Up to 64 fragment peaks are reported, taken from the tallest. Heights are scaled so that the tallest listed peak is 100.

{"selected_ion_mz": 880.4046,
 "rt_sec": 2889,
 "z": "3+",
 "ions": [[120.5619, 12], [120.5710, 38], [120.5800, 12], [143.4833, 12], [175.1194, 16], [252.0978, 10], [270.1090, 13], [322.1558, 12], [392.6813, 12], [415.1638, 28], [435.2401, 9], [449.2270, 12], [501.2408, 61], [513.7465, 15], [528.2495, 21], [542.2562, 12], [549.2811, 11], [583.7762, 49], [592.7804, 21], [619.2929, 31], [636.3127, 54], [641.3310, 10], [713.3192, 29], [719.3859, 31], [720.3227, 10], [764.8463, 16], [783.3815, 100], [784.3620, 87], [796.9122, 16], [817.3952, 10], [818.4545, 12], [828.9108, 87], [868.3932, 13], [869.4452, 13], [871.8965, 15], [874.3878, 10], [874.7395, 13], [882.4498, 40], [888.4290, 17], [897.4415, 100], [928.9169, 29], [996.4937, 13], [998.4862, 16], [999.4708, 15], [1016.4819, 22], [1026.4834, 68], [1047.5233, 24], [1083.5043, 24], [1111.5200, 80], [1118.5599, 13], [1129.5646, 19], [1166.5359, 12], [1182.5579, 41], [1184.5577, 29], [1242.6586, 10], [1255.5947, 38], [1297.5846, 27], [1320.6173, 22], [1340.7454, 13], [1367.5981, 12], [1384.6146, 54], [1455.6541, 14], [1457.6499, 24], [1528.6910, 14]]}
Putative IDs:
  RTQDPDAIEGTASDAN(deam)NVFSNLM(ox)R (good, 85%)
  RTQDPDAIEGTASDANN(deam)VFSNLM(ox)R (speculative, 10%)
The doubt is over which residue is modified.
Mods: deamidation on N16 and oxidation on M23
Elemental formula: C107H171N33O43S
Explained intensity: 76%
Cleavages seen: 19 of 23
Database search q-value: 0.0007
Species: Caenorhabditis elegans
Order not shown by the fragments: R1-D4, P5-D6
Labelled peaks for the leading candidate: y6 (783.3815) | b8 (897.4415) | b7 (784.3620) | y9 (1111.5200) | b9 (1026.4834) | b4 (501.2408) | y5 (636.3127) | y12 (1384.6146) | b11-H2O^2 (583.7762) | y10 (1182.5579) | y7 (882.4498) | b12 (1255.5947) | y6-CH4SO (719.3859) | y5-NH3 (619.2929) | b11 (1184.5577) | b6 (713.3192) | b18^2 (928.9169) | y11 (1297.5846) | b10 (1083.5043) | b14 (1457.6499) | y9-CH4SO (1047.5233) | y12-CH4SO (1320.6173) | b11^2 (592.7804) | b15^2 (764.8463) | y1 (175.1194) | a9 (998.4862) | b9^2 (513.7465) | y13 (1455.6541) | b15 (1528.6910) | a8 (869.4452) | y8 (996.4937) | y10-CH4SO (1118.5599) | b10^2 (542.2562) | b11-H2O (1166.5359) | y7-CH4SO (818.4545) | b7^2 (392.6813) | b8^2 (449.2270) | y2 (322.1558) | y12-NH3 (1367.5981) | y4 (549.2811) | b14-H2O^2 (720.3227) | y3 (435.2401)

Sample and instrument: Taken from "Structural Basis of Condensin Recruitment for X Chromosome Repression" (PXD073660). Sample organism: Caenorhabditis elegans. The digestion used trypsin. Instrument of acquisition: Orbitrap Ascend.